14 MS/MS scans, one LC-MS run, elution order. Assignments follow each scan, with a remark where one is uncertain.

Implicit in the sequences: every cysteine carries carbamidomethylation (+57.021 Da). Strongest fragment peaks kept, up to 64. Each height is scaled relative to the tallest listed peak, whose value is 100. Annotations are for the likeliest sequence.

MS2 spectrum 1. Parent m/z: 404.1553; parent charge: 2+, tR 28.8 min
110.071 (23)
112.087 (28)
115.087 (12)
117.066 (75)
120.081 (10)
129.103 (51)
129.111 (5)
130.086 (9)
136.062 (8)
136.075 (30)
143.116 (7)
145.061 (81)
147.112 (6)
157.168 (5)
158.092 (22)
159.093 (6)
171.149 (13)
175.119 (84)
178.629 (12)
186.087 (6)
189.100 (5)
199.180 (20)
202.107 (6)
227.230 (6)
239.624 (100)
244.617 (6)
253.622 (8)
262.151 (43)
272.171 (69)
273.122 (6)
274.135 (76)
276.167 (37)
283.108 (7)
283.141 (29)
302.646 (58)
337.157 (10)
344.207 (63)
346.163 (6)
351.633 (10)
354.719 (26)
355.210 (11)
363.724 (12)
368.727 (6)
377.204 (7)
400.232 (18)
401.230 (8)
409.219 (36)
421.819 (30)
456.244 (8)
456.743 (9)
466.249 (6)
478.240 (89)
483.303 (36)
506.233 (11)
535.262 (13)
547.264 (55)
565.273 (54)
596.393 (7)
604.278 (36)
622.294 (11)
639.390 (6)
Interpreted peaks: y1 (175.12), y2 (262.15), y3 (409.22), b2 (145.06), y1-17 (158.09), y4-98 (478.24), y4-98^2 (239.62), y5-98 (565.27), y5-98^2 (283.14), y6-98 (622.29), y6-18^2 (351.63), a2 (117.07), immonium R-17 (112.09), immonium F (120.08)
Peptide: SGSS[+79.9663]FSR
Posterior probability: 95%
Next best: nothing close
PTMs: phosphorylation on S4
Calculated monoisotopic mass: 806.2960 Da
Intensity explained: 43%

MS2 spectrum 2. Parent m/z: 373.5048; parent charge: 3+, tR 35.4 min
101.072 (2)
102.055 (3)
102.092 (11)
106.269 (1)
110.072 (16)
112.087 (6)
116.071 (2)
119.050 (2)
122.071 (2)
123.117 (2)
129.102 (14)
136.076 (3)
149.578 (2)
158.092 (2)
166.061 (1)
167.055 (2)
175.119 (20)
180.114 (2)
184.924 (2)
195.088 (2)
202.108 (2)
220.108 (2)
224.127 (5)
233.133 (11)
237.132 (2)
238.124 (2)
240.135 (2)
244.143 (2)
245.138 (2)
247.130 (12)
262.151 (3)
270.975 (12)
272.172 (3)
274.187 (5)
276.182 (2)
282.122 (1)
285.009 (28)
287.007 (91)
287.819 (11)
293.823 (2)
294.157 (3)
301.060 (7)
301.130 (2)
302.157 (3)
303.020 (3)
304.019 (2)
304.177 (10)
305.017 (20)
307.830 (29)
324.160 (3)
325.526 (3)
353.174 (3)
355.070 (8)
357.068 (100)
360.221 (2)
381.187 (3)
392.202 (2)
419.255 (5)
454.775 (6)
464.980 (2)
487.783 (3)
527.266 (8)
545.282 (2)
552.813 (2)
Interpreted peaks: y1 (175.12), y2 (272.17), b2 (237.13), b3 (294.16), b4 (381.19), y1-17 (158.09), y5-98 (527.27), immonium H (110.07), immonium R-17 (112.09)
Peptide: VHGSLGDT[+79.9663]PR
Posterior probability: 85%
Next best: nothing close
PTMs: phosphorylation on T8
Calculated monoisotopic mass: 1117.4917 Da
Intensity explained: 12%

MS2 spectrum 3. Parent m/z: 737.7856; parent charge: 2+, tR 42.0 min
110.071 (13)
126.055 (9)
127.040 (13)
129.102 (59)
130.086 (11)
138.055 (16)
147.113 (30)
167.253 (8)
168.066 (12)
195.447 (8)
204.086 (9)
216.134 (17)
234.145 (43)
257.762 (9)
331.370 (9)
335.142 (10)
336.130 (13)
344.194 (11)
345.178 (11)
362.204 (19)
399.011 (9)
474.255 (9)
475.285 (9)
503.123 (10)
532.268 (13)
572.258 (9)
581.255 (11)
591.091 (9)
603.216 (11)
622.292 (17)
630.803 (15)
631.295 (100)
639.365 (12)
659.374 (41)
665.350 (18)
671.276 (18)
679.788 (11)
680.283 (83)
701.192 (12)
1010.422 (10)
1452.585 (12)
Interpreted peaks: y1 (147.11), y2 (234.15), y3 (362.20), y4 (475.29), y6 (659.37), y1-18 (129.10), y1-17 (130.09), y2-18 (216.13), y3-18 (344.19), y3-17 (345.18), y10-98^2 (581.26), b3-17 (336.13), immonium H (110.07)
Peptide: QSHS[+79.9663]ES[+79.9663]PSLQSK
Posterior probability: 98%
Next best: nothing close
PTMs: phosphorylation on S4 and phosphorylation on S6
Calculated monoisotopic mass: 1473.5538 Da
Intensity explained: 37%

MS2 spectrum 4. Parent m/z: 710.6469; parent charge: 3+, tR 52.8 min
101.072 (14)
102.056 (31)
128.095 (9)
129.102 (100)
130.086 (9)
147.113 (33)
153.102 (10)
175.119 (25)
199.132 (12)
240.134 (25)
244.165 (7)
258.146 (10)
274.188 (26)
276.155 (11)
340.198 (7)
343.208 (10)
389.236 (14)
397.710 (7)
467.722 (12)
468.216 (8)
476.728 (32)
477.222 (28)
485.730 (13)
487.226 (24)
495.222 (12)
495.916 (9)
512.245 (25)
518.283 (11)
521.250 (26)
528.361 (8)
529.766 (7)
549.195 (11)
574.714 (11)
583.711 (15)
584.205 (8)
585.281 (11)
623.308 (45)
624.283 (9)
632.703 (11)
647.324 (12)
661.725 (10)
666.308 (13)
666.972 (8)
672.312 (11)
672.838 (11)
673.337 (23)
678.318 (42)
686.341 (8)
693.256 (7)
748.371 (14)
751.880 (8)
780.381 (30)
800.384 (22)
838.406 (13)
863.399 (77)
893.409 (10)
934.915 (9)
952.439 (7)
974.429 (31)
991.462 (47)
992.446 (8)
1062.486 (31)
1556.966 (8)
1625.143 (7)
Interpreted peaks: y1 (147.11), y2 (276.16), y3 (389.24), y4 (518.28), y5 (647.32), y6 (748.37), y7 (863.40), y8 (991.46), y9 (1062.49), b2^2 (129.10), b6 (686.34), b7 (800.38), y1-17 (130.09), y2-18 (258.15), y8-17 (974.43), y8-18^2 (487.23), y17-98^2 (952.44), b9-98^2 (485.73), b10-98^2 (521.25), b11-98^2 (585.28), immonium Q (101.07), immonium E (102.06)
Peptide: KKQGEDNS[+79.9663]TAQDTEELEK
Posterior probability: 90%
Next best: KKQGEDNST[+79.9663]AQDTEELEK (confidence 10%)
PTMs: phosphorylation on S8
Calculated monoisotopic mass: 2128.9162 Da
Intensity explained: 48%

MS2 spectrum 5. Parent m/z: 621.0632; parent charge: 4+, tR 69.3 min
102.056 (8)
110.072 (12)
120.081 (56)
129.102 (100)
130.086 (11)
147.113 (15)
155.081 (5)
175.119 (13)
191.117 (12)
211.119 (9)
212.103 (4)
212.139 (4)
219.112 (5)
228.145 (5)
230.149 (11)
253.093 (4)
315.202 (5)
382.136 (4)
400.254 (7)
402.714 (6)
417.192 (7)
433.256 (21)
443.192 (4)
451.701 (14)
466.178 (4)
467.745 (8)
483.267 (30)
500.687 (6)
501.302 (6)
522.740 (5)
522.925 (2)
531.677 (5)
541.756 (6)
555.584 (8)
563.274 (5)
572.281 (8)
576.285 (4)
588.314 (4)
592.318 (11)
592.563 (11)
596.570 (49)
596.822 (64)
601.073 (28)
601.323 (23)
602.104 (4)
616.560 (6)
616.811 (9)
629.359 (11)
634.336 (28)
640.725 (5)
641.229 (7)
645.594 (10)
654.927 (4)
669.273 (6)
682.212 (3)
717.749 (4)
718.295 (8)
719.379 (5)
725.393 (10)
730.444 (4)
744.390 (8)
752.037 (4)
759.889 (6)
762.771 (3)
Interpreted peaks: y1 (175.12), y4 (483.27), y19^3 (752.04), b2 (228.15), b8^2 (433.26), b13^2 (725.39), y8-98^2 (467.75), y13-98^2 (759.89), b2-17 (211.12), precursor-98^4 (596.57), precursor-18^4 (616.56), precursor-17^4 (616.81), immonium E (102.06), precursor-98^4+i (596.82)
Peptide: ARPLRVGDTEKPEPERS[+79.9663]PPNR
Posterior probability: 90%
Next best: nothing close
PTMs: phosphorylation on S17
Calculated monoisotopic mass: 2480.2285 Da
Intensity explained: 31%

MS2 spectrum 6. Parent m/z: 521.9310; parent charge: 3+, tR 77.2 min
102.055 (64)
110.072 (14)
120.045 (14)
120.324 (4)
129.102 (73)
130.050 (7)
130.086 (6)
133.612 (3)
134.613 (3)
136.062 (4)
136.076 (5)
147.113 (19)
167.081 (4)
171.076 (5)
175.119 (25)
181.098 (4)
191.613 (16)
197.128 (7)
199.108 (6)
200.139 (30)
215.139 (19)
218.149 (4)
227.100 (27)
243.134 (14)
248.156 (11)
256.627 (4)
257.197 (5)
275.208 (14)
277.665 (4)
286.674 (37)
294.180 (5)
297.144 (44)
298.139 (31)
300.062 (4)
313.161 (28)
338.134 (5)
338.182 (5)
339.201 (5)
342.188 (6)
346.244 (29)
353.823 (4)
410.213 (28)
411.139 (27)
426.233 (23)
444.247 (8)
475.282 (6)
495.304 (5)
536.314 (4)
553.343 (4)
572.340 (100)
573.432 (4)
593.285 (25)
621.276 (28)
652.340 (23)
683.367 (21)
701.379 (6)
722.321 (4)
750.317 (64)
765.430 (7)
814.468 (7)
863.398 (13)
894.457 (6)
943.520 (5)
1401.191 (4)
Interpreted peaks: y1 (147.11), y2 (275.21), y3 (346.24), y4 (475.28), y5 (572.34), y5^2 (286.67), y6 (701.38), y7 (814.47), b3 (411.14), b5 (621.28), b6 (750.32), b7 (863.40), y1-18 (129.10), y1-17 (130.09), y2-18 (257.20), y5-18^2 (277.67), y6-18 (683.37), y6-18^2 (342.19), b3-98 (313.16), b4-98 (410.21), b6-98 (652.34), b7-98 (765.43), b8-98 (894.46), a6 (722.32), int(AK) (200.14), int(LE-28) (215.14), int(LE) (243.13), int(PEA) (298.14), int(PEAK) (426.23), immonium E (102.06)
Peptide: SRS[+79.9663]PLELEPEAKK
Posterior probability: 75%
Next best: S[+79.9663]RSPLELEPEAKK (confidence 20%)

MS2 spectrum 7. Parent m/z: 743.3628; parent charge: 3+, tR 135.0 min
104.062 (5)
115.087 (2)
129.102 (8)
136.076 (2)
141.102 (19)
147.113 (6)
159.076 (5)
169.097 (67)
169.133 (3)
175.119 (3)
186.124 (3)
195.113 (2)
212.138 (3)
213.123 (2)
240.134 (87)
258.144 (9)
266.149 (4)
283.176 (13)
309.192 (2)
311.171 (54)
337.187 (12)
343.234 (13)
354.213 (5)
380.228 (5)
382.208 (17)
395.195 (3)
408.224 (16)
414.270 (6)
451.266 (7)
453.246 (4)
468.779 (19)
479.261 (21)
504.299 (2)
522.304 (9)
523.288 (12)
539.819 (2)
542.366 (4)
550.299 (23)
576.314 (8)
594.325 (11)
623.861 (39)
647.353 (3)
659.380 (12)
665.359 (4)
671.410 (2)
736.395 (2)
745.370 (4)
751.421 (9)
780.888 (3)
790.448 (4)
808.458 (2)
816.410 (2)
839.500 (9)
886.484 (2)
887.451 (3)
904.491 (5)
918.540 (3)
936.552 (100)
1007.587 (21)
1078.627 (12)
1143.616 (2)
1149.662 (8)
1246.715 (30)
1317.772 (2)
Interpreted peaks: y1 (175.12), y6 (751.42), b2 (159.08), b3 (258.14), y14-98^2 (745.37), y15-98^2 (780.89), y16-98^2 (816.41), y18-98^2 (887.45), b3-18 (240.13)
Peptide: SAVVAAAAPASVADDT[+79.9663]PPPERR
Posterior probability: 70%
Next best: SAVVAAAAPAS[+79.9663]VADDTPPPERR (confidence 20%)

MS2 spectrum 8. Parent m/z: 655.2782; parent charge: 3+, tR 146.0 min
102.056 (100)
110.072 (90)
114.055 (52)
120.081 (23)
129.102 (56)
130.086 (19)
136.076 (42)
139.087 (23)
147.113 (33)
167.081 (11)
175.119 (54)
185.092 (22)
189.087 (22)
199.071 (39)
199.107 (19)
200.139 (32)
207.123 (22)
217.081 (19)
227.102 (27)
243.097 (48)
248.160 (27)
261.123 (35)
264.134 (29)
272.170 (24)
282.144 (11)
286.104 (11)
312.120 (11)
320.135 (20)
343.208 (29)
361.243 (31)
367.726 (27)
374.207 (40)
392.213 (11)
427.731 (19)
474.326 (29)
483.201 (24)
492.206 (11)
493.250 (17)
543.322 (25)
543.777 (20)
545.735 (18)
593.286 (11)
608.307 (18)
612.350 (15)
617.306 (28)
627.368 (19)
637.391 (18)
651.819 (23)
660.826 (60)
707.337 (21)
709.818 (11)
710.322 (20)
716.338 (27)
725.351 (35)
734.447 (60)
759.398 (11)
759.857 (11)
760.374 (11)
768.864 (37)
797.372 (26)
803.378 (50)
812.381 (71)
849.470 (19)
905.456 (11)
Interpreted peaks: y1 (175.12), y5 (627.37), y12^2 (709.82), b1 (114.06), b2 (243.10), y7-98^2 (392.21), y8-98^2 (427.73), y9-98^2 (493.25), y10-98^2 (543.78), y11-98^2 (617.31), y12-98^2 (660.83), y13-98^2 (725.35), y14-98^2 (768.86), y15-98^2 (812.38), b3-18 (312.12), immonium E (102.06), immonium F (120.08)
Peptide: [+42.0106]-AESSESFTMASS[+79.9663]PAQRR
Posterior probability: 75%
Next best: [+42.0106]-AESSESFTMAS[+79.9663]SPAQRR (confidence 25%)

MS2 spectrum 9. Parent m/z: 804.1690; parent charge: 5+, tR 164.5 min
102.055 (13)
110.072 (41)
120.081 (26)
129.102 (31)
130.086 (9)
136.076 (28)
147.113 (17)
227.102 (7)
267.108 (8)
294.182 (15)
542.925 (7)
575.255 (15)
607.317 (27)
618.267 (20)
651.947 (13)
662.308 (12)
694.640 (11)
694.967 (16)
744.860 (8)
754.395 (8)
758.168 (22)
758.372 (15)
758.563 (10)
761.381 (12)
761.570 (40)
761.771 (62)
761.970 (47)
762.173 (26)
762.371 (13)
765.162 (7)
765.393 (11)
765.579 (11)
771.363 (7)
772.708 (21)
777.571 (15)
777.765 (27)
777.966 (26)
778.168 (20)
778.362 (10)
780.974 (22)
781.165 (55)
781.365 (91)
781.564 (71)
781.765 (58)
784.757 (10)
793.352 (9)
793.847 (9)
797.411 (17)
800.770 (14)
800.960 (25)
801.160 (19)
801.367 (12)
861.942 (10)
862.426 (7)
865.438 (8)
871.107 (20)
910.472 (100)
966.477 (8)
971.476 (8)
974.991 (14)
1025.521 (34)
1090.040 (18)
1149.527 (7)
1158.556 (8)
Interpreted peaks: y1 (147.11), y2 (294.18), y15^2 (797.41), y16^2 (861.94), y17^2 (910.47), y17^3 (607.32), y18^2 (974.99), y19^2 (1025.52), y20^2 (1090.04), y21^2 (1158.56), y21^3 (772.71), y24^3 (871.11), y1-18 (129.10), y1-17 (130.09), y18-17^2 (966.48), precursor-17^5 (800.77), immonium E (102.06), immonium H (110.07), immonium F (120.08), immonium Y (136.08)
Peptide: QDSNRS[+79.9663]EKEAT[+79.9663]PVVHETEPESGSQPRPAVLSGYFK
Posterior probability: 40%
Next best: QDS[+79.9663]NRSEKEAT[+79.9663]PVVHETEPESGSQPRPAVLSGYFK (confidence 35%); QDS[+79.9663]NRS[+79.9663]EKEATPVVHETEPESGSQPRPAVLSGYFK (confidence 15%)

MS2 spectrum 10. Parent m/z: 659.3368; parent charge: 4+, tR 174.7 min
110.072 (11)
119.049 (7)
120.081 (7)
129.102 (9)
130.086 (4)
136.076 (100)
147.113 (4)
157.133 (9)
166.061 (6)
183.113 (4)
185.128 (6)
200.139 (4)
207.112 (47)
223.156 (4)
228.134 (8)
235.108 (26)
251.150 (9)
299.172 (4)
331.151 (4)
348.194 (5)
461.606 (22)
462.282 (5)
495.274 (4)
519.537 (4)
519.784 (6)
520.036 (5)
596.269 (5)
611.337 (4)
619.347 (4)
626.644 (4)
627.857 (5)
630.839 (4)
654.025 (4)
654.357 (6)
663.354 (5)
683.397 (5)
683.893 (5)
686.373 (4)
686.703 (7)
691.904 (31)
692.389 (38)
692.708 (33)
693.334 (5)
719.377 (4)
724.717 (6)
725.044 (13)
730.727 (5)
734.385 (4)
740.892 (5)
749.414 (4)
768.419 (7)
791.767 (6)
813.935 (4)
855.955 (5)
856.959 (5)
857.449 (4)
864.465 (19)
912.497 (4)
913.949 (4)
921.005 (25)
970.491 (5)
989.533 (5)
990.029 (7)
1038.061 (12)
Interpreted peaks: y1 (147.11), y11^2 (740.89), y17^3 (725.04), b2 (235.11), b3 (348.19), y1-18 (129.10), y1-17 (130.09), y5-18 (693.33), y11-98^2 (691.90), y12-98^2 (749.41), y13-98^2 (813.94), y14-98^2 (864.47), y15-98^2 (921.01), y16-98^2 (989.53), y17-98^2 (1038.06), a2 (207.11), int(AI-28) (157.13), int(AI) (185.13), int(IN-28) (200.14), int(HL-28) (223.16), int(IN) (228.13), int(HL) (251.15), int(AIN) (299.17), immonium H (110.07), immonium F (120.08), immonium Y (136.08), y16-98^2+i (990.03)
Peptide: YAINPHLTEDQRFPQLRLS[+79.9663]QK
Posterior probability: 99%
Next best: nothing close
PTMs: phosphorylation on S19
Calculated monoisotopic mass: 2633.3115 Da
Intensity explained: 60%

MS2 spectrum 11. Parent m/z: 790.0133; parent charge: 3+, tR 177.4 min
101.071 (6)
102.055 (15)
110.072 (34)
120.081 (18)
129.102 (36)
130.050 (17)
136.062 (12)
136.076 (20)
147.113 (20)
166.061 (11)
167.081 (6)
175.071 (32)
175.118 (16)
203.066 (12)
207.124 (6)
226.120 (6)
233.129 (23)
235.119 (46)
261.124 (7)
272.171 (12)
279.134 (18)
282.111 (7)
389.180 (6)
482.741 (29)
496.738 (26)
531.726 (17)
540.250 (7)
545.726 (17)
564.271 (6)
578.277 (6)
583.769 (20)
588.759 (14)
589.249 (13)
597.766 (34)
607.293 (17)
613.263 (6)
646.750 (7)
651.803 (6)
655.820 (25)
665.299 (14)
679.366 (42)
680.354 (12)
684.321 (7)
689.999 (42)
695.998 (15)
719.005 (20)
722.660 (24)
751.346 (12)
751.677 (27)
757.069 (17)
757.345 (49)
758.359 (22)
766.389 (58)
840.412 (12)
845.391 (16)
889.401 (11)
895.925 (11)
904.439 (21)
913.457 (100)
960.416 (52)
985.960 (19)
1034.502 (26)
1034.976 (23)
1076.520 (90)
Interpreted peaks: y2 (279.13), y6 (766.39), y7 (913.46), y8 (1076.52), y9^2 (607.29), y10^2 (655.82), y14^2 (889.40), y17^3 (722.66), b2 (203.07), b11^2 (646.75), y2-18 (261.12), y14-98^2 (840.41), y15-98^2 (904.44), y16-98^2 (985.96), y17-98^2 (1034.50), b3-18 (282.11), b9-98 (960.42), b11-98^2 (597.77), a2 (175.07), precursor-98^3 (757.35), int(PH-28) (207.12), int(PH) (235.12), int(PYQ) (389.18), immonium Q (101.07), immonium H (110.07), immonium F (120.08), immonium Y (136.08)
Peptide: DSPYQSRGS[+79.9663]PHYFSPFRPY
Posterior probability: 80%
Next best: DSPYQS[+79.9663]RGSPHYFSPFRPY (confidence 15%)

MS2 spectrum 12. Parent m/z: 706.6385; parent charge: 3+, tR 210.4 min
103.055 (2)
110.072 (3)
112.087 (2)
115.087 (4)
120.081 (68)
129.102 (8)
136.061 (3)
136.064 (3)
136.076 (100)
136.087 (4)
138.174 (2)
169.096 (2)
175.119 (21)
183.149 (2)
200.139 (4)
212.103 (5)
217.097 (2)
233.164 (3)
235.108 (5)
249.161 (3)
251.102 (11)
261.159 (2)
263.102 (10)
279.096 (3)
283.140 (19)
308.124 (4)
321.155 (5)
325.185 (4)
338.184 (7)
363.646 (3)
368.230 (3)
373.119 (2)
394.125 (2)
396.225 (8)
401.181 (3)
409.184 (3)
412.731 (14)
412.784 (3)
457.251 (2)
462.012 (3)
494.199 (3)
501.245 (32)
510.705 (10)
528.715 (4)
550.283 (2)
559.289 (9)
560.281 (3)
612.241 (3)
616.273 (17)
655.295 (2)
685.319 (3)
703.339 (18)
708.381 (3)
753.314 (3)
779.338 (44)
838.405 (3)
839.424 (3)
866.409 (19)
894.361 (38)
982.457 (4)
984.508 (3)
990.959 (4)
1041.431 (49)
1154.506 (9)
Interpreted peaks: y1 (175.12), y2 (338.18), y3 (501.25), y4 (616.27), y5 (779.34), y6 (894.36), y7 (1041.43), y8 (1154.51), b5 (494.20), y2-17 (321.16), b3-98 (212.10), b4-98 (283.14), b5-98 (396.23), b6-98 (559.29), b8-98 (703.34), b9-98 (866.41), a2 (115.09), int(IF-28) (233.16), int(FD-28) (235.11), int(YS) (251.10), int(IF) (261.16), int(FD) (263.10), int(DY) (279.10), int(YSG) (308.12), int(DYD) (394.13), immonium R-17 (112.09), immonium F (120.08), immonium Y (136.08)
Peptide: AAS[+79.9663]AIYSGYIFDYDYYR
Posterior probability: 98%
Next best: nothing close
PTMs: phosphorylation on S3
Calculated monoisotopic mass: 2116.8819 Da
Intensity explained: 80%

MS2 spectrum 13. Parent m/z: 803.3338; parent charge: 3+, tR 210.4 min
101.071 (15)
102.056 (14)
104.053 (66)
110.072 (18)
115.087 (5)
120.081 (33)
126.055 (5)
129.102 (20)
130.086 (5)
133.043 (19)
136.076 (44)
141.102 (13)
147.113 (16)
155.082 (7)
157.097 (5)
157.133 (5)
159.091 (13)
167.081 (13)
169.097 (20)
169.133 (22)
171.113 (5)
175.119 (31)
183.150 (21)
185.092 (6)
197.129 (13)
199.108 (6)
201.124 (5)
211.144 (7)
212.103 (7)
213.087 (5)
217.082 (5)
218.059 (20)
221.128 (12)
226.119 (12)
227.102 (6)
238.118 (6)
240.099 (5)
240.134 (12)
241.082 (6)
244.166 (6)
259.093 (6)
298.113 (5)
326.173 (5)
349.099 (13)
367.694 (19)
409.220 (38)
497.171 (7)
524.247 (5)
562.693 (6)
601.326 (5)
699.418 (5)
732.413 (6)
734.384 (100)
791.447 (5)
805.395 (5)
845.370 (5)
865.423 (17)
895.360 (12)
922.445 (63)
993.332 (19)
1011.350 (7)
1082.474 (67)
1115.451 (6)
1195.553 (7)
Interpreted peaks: y1 (175.12), y3 (409.22), y4 (524.25), y6 (734.38), y6^2 (367.69), y7 (865.42), y8 (922.45), y9 (1082.47), y10 (1195.55), b8 (1011.35), b3-98 (298.11), b8-18 (993.33), b10-98 (1115.45), int(PL-28) (183.15), int(PL) (211.14), int(CG) (218.06), int(PLD) (326.17), int(CGM) (349.10), immonium M (104.05), immonium F (120.08), immonium C(cam) (133.04), immonium Y (136.08)
Peptide: NNS[+79.9663]YTSYTMAICGMPLDSFR
Posterior probability: 35%
Next best: NNSYTS[+79.9663]YTMAICGMPLDSFR (confidence 25%); NNSYT[+79.9663]SYTMAICGMPLDSFR (confidence 15%); NNSYTSY[+79.9663]TMAICGMPLDSFR (confidence 10%)

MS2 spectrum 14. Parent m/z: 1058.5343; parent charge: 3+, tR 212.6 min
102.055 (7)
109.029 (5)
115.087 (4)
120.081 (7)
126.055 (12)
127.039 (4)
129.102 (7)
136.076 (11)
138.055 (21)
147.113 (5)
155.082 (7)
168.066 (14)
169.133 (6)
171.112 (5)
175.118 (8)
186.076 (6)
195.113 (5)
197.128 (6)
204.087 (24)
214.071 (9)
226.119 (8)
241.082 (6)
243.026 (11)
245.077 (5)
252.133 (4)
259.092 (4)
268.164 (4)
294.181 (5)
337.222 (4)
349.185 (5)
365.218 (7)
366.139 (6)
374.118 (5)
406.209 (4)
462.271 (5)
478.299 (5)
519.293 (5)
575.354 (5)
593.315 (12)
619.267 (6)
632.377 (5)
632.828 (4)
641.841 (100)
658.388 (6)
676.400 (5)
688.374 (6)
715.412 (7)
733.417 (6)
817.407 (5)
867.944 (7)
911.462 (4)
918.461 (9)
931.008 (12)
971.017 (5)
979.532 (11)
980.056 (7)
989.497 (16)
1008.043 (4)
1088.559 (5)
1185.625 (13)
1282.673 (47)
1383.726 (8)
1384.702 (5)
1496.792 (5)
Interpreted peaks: y1 (175.12), y6 (688.37), y7 (817.41), y8 (918.46), y9 (989.50), y10 (1088.56), y11 (1185.63), y11^2 (593.32), y12 (1282.67), y12^2 (641.84), y13 (1383.73), y14 (1496.79), y18^2 (931.01), y19^2 (979.53), y20^2 (1008.04), y12-18^2 (632.83), y19-17^2 (971.02), int(GP) (155.08), int(PV-28) (169.13), int(LG) (171.11), int(PP) (195.11), int(PV) (197.13), int(GPP) (252.13), int(LGP) (268.16), int(PPV) (294.18), int(GPPP) (349.19), int(LGPP) (365.22), int(PPPGL) (462.27), int(PPGLL) (478.30), int(PPPGLL) (575.35), immonium E (102.06), immonium F (120.08)
Peptide: NFS[+79.9663]GTASTSLLGPPPGLLTPPVATELSQNAR
Posterior probability: 25%
Next best: NFSGTAS[+79.9663]TSLLGPPPGLLTPPVATELSQNAR (confidence 20%); NFSGT[+79.9663]ASTSLLGPPPGLLTPPVATELSQNAR (confidence 15%); NFSGTASTS[+79.9663]LLGPPPGLLTPPVATELSQNAR (confidence 15%)

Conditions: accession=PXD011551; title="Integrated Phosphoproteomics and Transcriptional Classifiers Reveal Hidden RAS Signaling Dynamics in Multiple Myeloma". The sample comes from Homo sapiens. Phosphoproteomics of human multiple myeloma cell lines to study RAS-related signaling. Here two lines, MM.1S and AMO-1, are profiled in three biological replicates each, label-free. Sample details: health: multiple myeloma; strain: AMO-1; extract: phosphopeptide enrichment (Fe3+-IMAC). Protein digestion was performed with trypsin. Fragmentation by HCD; spectra measured on Q Exactive Plus.